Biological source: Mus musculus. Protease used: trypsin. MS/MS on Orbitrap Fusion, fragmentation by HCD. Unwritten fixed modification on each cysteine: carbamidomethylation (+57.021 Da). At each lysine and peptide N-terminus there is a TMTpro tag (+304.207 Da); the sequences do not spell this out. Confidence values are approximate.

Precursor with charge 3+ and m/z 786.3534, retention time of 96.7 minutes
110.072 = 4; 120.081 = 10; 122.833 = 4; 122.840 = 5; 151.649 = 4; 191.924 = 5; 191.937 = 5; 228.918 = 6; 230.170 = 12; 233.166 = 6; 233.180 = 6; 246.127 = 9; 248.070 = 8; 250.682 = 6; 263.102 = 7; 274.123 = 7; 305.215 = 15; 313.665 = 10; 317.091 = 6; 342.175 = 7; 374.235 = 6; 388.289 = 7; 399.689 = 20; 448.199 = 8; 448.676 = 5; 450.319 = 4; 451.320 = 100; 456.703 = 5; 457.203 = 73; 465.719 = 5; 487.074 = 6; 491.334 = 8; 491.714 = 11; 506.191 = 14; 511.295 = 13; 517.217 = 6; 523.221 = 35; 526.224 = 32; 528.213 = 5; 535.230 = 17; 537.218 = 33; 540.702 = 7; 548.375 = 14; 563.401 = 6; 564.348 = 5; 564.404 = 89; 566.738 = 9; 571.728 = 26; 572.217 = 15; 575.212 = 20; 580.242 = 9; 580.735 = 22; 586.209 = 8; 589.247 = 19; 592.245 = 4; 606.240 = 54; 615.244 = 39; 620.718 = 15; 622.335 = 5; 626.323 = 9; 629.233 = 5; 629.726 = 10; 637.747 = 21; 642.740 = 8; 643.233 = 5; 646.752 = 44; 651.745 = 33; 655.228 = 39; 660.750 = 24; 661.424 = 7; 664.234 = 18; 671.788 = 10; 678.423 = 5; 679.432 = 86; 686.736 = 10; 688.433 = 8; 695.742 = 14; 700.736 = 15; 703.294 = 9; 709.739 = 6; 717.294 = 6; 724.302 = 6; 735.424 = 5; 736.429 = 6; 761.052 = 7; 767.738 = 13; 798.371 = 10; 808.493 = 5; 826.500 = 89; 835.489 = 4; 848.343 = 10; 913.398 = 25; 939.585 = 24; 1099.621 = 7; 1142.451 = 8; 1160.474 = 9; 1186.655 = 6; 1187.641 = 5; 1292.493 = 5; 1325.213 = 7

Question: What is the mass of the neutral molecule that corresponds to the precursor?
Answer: In daltons, 2356.038, from (m/z − 1.00728) × 3.

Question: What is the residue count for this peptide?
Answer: 14 residues long.

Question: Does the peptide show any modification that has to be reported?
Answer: Yes. Present: phosphorylation on S1.

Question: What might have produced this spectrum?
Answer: S(ph)HDGDDCSCLFDLK (0.99)

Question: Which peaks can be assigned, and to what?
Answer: 451.320 = y1 | 564.404 = y2 | 679.432 = y3 | 826.500 = y4 | 939.585 = y5 | 1099.621 = y6 | 1186.655 = y7 | 724.302 = b3 | 448.676 = b5^2 | 506.191 = b6^2 | 586.209 = b7^2 | 629.726 = b8^2 | 709.739 = b9^2 | 661.424 = y3-18 | 808.493 = y4-18 | 511.295 = b2-98 | 626.323 = b3-98 | 313.665 = b3-98^2 | 342.175 = b4-98^2 | 798.371 = b5-98 | 399.689 = b5-98^2 | 913.398 = b6-98 | 457.203 = b6-98^2 | 537.218 = b7-98^2 | 1160.474 = b8-98 | 580.735 = b8-98^2 | 620.718 = b8-18^2 | 660.750 = b9-98^2 | 700.736 = b9-18^2 | 717.294 = b10-98^2 | 848.343 = b12-98^2 | 246.127 = internal CL-28 | 248.070 = internal CS | 263.102 = internal FD | 274.123 = internal CL | 110.072 = imm. H | 120.081 = imm. F | 305.215 = intact tag

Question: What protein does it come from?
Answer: RNA-binding protein 12B-A (Rbm12b1, Q80YR9), residues 502 to 515 (other genes whose proteins hold it: 1).

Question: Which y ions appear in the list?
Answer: y1, y2, y3, y4, y5, y6 and y7.

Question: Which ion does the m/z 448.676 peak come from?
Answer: At m/z 448.676 the ion is b5^2, which denotes the first 5 residues (SHDGD), charge 2+.